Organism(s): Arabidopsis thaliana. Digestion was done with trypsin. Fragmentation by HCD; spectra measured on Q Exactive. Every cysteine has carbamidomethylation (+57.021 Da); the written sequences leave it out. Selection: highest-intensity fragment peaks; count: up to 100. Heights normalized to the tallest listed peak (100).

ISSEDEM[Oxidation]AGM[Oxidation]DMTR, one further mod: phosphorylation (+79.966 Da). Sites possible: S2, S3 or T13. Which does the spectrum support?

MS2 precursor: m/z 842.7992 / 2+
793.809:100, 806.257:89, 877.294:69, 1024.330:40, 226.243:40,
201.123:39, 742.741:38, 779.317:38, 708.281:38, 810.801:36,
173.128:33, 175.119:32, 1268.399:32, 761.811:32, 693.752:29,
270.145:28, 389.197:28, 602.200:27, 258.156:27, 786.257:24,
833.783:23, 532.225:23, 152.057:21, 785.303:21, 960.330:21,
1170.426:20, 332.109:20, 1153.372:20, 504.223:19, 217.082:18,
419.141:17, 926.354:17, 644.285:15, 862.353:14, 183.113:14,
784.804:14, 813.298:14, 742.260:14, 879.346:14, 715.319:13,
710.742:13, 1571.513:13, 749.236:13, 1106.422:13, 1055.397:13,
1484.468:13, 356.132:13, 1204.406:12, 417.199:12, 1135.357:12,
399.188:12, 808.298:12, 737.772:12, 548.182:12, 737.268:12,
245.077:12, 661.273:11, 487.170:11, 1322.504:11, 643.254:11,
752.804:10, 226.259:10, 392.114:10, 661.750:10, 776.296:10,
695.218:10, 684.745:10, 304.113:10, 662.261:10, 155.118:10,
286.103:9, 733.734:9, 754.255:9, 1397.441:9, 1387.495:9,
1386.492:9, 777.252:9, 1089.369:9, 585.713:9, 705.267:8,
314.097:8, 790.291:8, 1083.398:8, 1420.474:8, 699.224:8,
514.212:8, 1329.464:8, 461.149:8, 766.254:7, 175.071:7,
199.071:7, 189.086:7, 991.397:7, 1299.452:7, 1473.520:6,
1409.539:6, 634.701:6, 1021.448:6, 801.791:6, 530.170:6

It is on T13, making the peptide ISSEDEM[Oxidation]AGM[Oxidation]DMT[Phospho]R. It is T13, and not S3, that fits y6 at 806.257, y7 at 877.294 and y8 at 1024.330. The modification must be on T13, not on S2, to fit y6 at 806.257, y7 at 877.294 and y8 at 1024.330.

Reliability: 0.99
Ion assignments: 175.12 y1; 356.13 y2; 487.17 y3; 602.20 y4; 749.24 y5; 806.26 y6; 877.29 y7; 1024.33 y8; 1153.37 y9; 1268.40 y10; 634.70 y10++; 1397.44 y11; 699.22 y11++; 1484.47 y12; 742.74 y12++; 1571.51 y13; 786.26 y13++; 201.12 b2; 417.20 b4; 532.23 b5; 661.27 b6; 808.30 b7; 879.35 b8; 1083.40 b10; 1329.46 b12; 258.16 y2-H3PO4; 389.20 y3-H3PO4; 504.22 y4-H3PO4; 708.28 y6-H3PO4; 742.26 y6-CH4SO; 779.32 y7-H3PO4; 813.30 y7-CH4SO; 926.35 y8-H3PO4; 960.33 y8-CH4SO; 1055.40 y9-H3PO4; 1089.37 y9-CH4SO; 1135.36 y9-H2O; 1170.43 y10-H3PO4; 1204.41 y10-CH4SO; 585.71 y10-H3PO4++; 1386.49 y12-H3PO4; 1420.47 y12-CH4SO; 693.75 y12-H3PO4++; 710.74 y12-CH4SO++; 733.73 y12-H2O++; 1473.52 y13-H3PO4; 737.27 y13-H3PO4++; 754.26 y13-CH4SO++; 777.25 y13-H2O++; 183.11 b2-H2O; 270.15 b3-H2O; 399.19 b4-H2O; 514.21 b5-H2O; 643.25 b6-H2O; 790.29 b7-H2O; 173.13 a2; 793.81 precursor-H3PO4++; 810.80 precursor-CH4SO++; 175.07 int SS; 189.09 int SE-CO; 199.07 int SE-H2O; 217.08 int SE; 245.08 int ED; 286.10 int SSE-H2O; 304.11 int SSE; 314.10 int SED-H2O; 332.11 int SED; 392.11 int DEM[Oxidation]; 419.14 int SSED; 461.15 int SEDE; 737.77 y13-H3PO4++ M+1; 1387.50 y12-H3PO4 M+1